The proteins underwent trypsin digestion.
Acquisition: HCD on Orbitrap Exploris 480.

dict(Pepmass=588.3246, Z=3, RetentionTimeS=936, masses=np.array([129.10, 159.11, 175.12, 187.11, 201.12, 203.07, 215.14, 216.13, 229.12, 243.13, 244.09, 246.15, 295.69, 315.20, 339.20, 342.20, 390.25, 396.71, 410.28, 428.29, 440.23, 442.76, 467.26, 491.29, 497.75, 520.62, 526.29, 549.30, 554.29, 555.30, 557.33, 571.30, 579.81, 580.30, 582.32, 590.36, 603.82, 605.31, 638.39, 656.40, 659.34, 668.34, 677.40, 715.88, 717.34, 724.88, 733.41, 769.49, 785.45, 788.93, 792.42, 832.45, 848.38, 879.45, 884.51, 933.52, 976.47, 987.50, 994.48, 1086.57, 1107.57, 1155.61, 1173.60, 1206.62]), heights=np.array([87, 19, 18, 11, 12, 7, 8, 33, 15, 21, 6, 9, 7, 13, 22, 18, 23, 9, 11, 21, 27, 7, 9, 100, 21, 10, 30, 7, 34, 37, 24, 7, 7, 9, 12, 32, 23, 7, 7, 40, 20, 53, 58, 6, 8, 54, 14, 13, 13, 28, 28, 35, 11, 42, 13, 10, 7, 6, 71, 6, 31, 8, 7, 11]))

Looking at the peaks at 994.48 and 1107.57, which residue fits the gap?
The residue matching the gap of 113.09 is leucine or isoleucine (L/I), residue mass 113.08.

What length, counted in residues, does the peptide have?
Length: 16 residues.

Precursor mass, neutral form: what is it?
Neutral mass = 3 × (m/z − 1.00728) = 1761.952 Da.

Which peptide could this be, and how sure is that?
{"VSKIEVIDSDSVTSKR": "near certain, 99%"}

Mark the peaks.
159.11,a2
175.12,y1
187.11,b2
201.12,internal VT
203.07,internal DS
215.14,internal IE-CO
216.13,internal SK
229.12,internal EV
243.13,internal IE
246.15,y4^2+
295.69,y5^2+
315.20,b3
339.20,y6^2+
342.20,internal IEV
390.25,y3
396.71,y7^2+
410.28,b4-H2O
428.29,b4
440.23,y8^2+
442.76,b8^2+
491.29,y4
497.75,y9^2+
526.29,y14^3+
554.29,y10^2+
555.30,y15^3+
557.33,b5
582.32,precursor-H2O^3+
590.36,y5
603.82,y11^2+
638.39,b6-H2O
656.40,b6
659.34,y12-H2O^2+
668.34,y12^2+
677.40,y6
715.88,y13-H2O^2+
724.88,y13^2+
769.49,b7
788.93,y14^2+
792.42,y7
832.45,y15^2+
879.45,y8
884.51,b8
976.47,y9-H2O
994.48,y9
1086.57,b10
1107.57,y10
1173.60,b11